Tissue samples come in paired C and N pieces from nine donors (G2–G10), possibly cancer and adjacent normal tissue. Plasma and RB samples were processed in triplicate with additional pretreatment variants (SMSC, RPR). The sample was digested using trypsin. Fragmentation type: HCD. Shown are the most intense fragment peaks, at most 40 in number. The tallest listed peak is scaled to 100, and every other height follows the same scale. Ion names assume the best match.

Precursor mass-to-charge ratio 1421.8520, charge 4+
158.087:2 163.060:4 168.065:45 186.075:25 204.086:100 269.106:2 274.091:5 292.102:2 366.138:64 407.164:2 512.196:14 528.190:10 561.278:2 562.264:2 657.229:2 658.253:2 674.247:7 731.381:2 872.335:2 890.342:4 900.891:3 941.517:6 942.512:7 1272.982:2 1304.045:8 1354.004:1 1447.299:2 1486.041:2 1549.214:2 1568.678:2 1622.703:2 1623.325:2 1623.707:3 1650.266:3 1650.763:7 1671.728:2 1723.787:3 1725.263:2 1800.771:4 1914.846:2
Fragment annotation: nothing assigned
Peptide matches: unknown